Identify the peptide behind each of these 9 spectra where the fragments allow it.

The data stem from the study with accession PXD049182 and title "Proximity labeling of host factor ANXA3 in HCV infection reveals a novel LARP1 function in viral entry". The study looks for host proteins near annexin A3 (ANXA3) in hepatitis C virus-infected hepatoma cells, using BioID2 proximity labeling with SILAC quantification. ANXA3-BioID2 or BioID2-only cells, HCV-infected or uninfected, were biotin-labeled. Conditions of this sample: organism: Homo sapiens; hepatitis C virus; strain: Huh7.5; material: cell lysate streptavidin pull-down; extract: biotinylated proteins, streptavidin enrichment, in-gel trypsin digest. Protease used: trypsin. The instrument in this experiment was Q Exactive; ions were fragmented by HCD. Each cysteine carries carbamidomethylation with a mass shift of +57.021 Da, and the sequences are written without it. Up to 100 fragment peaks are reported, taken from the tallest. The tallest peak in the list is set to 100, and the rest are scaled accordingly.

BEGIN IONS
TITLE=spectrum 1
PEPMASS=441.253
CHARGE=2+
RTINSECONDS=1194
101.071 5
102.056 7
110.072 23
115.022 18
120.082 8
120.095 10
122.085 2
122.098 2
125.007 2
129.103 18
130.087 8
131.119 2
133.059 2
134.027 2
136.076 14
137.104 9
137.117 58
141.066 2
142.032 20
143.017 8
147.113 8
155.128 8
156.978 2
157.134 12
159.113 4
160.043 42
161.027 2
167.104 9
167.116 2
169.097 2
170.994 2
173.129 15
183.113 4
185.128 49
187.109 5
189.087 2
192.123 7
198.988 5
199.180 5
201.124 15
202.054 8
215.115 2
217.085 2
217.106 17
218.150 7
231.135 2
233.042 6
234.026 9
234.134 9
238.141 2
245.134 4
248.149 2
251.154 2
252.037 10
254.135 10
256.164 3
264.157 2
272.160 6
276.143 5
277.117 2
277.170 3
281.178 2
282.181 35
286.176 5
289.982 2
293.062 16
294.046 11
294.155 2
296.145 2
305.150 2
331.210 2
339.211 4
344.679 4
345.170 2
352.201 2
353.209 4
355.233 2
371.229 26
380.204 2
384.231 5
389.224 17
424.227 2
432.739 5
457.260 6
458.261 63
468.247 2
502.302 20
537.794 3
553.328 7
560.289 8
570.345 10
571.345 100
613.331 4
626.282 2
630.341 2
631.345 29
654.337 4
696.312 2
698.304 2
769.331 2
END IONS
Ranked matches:
#1 NK(+8)EFVAR(+10), 90%
Chemical formula: C26[13C]12H62N6[15N]6O11; Calculated mass: 880.4886 Da; Explained intensity: 15%
Marked peaks: y1 185.128 | y5 631.345 | y4 502.302 | b2-NH3 234.134 | imm F 120.082 | imm E 102.056 | p-NH3^2 432.739 | y6^2 384.231 | y5-H2O 613.331 | y2 256.164 | y3 355.233 | b3 380.204 | y1-H2O 167.116

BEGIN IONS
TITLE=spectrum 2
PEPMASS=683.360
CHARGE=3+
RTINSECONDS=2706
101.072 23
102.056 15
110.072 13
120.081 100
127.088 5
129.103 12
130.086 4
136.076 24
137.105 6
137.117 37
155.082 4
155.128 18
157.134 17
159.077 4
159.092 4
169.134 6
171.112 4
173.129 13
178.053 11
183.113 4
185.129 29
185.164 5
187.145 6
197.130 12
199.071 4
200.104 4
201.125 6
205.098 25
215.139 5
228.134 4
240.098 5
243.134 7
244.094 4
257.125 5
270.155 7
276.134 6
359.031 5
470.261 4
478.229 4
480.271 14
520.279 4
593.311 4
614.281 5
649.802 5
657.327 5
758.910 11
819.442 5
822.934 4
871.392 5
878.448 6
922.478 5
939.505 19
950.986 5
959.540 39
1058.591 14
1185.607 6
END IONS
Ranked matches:
#1 FGAQQDTIEVPEK(+8)DLVDK(+8), 99%
Chemical formula: C77[13C]12H142N18[15N]4O32; Calculated mass: 2047.0444 Da; Explained intensity: 60%
Marked peaks: imm F 120.081 | y8 959.540 | y1-H2O 137.117 | b2 205.098 | imm Q 101.072 | y1 155.128 | imm E 102.056 | y8^2 480.271 | y9 1058.591 | int VP 197.130 | y13^2 758.910 | y2 270.155 | int IE 243.134 | int TI-CO 187.145 | y15-NH3^2 878.448 | int VP-CO 169.134 | b3 276.134 | int TI 215.139 | y16^2 922.478 | int QQ 257.125 | y17^2 950.986 | y14^2 822.934 | int QD 244.094 | int AQ 200.104

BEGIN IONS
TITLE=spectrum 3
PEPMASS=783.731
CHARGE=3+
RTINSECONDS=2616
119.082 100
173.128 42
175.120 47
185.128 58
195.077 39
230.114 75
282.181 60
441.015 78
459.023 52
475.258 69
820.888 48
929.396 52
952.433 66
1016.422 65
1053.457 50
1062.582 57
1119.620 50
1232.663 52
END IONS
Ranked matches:
#1 TQTQR(+10)PNLIGLTSGDM(ox)DVNPR(+10), 90%
Chemical formula: C83[13C]12H161N23[15N]8O35S; Calculated mass: 2348.1657 Da; Explained intensity: 52%
Marked peaks: b2 230.114 | b8^2 475.258 | y9-CH4SO 952.433 | y9 1016.422 | y2 282.181 | y1 185.128 | b9 1062.582 | y8 929.396 | b10 1119.620

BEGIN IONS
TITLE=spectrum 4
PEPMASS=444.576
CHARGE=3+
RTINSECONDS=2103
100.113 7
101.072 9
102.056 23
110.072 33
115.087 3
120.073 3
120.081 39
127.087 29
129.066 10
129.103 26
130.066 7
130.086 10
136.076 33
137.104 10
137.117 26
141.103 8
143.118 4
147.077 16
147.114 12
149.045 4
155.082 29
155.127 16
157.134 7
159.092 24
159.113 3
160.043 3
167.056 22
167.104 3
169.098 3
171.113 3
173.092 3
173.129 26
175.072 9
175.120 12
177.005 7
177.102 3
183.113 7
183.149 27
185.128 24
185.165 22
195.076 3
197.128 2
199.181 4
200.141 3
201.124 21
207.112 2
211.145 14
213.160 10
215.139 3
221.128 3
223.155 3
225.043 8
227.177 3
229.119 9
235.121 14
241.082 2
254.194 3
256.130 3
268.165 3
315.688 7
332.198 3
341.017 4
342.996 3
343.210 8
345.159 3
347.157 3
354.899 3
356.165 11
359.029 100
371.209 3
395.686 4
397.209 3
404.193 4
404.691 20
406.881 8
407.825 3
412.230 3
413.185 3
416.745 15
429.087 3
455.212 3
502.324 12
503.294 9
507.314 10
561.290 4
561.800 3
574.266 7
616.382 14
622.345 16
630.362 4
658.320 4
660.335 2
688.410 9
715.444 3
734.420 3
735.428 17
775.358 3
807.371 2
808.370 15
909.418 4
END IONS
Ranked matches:
#1 LPLVTPHTQCR(+10), 75%
Marked peaks: imm H 110.072 | a2 183.149 | y1 185.128 | y6^2 404.691 | y6 808.370 | b2 211.145 | y5^2 356.165 | imm Q 101.072 | y10^3 406.881 | y4 574.266 | y7 909.418 | y6-H2O^2 395.686 | y9^2 561.290 | y7^2 455.212 | y2 345.159 | y5-H2O^2 347.157

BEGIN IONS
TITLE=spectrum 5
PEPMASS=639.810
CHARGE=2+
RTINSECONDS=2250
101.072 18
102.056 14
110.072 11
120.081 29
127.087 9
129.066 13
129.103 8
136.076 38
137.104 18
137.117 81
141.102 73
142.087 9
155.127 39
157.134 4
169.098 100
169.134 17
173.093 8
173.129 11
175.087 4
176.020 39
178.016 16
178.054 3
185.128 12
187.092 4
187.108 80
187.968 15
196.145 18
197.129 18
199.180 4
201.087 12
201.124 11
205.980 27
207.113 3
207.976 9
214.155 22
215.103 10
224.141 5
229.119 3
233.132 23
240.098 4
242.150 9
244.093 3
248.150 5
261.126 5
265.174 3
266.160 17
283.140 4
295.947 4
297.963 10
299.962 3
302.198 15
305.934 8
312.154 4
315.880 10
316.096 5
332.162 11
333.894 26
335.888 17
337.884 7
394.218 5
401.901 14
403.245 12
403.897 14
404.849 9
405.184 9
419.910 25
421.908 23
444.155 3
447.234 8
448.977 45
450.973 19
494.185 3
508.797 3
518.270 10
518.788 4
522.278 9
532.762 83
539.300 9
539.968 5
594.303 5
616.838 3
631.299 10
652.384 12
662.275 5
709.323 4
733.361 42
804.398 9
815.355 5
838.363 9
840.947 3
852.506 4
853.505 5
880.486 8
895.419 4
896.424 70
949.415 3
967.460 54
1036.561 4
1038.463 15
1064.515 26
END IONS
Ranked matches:
#1 DVPAYSQDTFK(+8), 99%
Chemical formula: C51[13C]6H83N11[15N]2O20; Calculated mass: 1277.6019 Da; Explained intensity: 39%
Marked peaks: y9^2 532.762 | y1-H2O 137.117 | a2 187.108 | y7 896.424 | y8 967.460 | y6 733.361 | y1 155.127 | imm Y 136.076 | imm F 120.081 | y9 1064.515 | imm Q 101.072 | y2 302.198 | y3 403.245 | int PAY 332.162 | y4 518.270 | b2 215.103 | p-NH3^2 631.299 | int PAYSQD 662.275 | b3 312.154

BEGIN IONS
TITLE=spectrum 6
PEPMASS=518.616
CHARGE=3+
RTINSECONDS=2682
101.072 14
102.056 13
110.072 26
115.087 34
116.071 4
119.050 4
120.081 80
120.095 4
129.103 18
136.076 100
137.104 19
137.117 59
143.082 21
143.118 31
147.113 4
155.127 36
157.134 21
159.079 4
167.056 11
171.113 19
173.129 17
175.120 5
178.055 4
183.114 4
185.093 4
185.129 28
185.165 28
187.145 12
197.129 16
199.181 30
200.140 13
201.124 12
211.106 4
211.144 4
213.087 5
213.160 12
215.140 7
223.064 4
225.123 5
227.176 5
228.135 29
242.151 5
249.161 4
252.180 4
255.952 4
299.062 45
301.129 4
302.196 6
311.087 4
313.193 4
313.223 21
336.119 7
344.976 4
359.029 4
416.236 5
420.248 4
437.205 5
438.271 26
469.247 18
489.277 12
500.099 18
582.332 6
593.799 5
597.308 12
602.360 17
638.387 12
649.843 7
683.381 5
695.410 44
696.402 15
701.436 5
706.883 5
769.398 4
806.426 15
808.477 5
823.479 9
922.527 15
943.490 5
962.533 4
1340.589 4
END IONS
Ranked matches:
#1 AALLNQHYQVNFK(+8), 75%
Marked peaks: imm Y 136.076 | imm F 120.081 | y1-H2O 137.117 | y1 155.127 | a2 115.087 | imm H 110.072 | b2 143.082 | y6 806.426 | imm Q 101.072 | y10^2 649.843 | y2 302.196 | y7 943.490 | y3 416.236

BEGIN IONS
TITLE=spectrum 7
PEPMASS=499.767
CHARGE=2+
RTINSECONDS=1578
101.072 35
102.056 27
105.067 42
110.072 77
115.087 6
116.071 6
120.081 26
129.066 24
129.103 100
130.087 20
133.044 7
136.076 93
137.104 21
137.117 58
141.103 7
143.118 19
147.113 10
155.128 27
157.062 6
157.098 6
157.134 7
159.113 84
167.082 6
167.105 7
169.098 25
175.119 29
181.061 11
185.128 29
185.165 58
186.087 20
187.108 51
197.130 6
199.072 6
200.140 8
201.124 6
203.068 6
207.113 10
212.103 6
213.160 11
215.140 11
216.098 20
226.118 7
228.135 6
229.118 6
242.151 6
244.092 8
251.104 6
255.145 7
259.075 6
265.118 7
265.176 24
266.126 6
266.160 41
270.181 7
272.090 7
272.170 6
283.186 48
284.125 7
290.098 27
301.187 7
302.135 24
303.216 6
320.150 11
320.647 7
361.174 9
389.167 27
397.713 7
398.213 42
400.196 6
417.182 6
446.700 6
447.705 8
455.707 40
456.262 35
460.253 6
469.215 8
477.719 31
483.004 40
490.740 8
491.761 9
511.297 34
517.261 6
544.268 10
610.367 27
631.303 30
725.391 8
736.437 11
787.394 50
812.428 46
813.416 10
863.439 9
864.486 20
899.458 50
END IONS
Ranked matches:
#1 VSSDVIDQK(+8), 99%
Chemical formula: C35[13C]6H71N9[15N]2O17; Calculated mass: 997.5171 Da; Explained intensity: 37%
Marked peaks: a2 159.113 | y1-H2O 137.117 | b2 187.108 | y8 899.458 | y2 283.186 | y7 812.428 | y3 398.213 | y2-NH3 266.160 | imm Q 101.072 | y4 511.297 | y5 610.367 | b4 389.167 | int SSD 290.098 | y1 155.128 | b2-H2O 169.098 | y2-H2O 265.176 | int SDV 302.135 | a4 361.174 | y6 725.391 | y7-H2O^2 397.713 | int SDV-H2O 284.125 | int SSD-H2O 272.090

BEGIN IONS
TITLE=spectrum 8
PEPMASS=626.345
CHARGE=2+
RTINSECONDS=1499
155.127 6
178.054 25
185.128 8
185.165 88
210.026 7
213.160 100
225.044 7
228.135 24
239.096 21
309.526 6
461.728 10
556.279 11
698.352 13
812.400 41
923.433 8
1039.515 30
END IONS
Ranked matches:
#1 VLVQNAAGSQEK(+8), 90%
Chemical formula: C46[13C]6H90N14[15N]2O19; Calculated mass: 1250.6710 Da; Explained intensity: 82%
Marked peaks: b2 213.160 | a2 185.165 | y8 812.400 | y10 1039.515 | int VQ 228.135 | y7 698.352 | y5 556.279 | y9-H2O^2 461.728 | y9-NH3 923.433 | y1 155.127

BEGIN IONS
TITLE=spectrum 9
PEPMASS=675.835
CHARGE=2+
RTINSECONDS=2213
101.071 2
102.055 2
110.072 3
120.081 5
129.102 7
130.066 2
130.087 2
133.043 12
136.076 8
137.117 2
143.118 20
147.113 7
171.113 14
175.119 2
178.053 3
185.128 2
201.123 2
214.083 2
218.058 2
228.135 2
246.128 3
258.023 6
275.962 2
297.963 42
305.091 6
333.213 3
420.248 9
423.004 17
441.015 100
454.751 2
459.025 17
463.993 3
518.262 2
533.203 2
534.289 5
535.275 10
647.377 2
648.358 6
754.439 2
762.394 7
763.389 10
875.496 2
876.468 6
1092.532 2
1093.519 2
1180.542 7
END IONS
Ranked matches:
#1 VASGCLDIN(deam)SSVK, 95%
Chemical formula: C55H95N15O22S; Calculated mass: 1349.6497 Da; Explained intensity: 32%
Marked peaks: a2 143.118 | b2 171.113 | imm C(cam) 133.043 | y7 763.389 | y5 535.275 | y4 420.248 | y11 1180.542 | y1 147.113 | y1-H2O 129.102 | int SGC 305.091 | y6 648.358 | y8 876.468 | y3 333.213 | y1-NH3 130.087 | y10 1093.519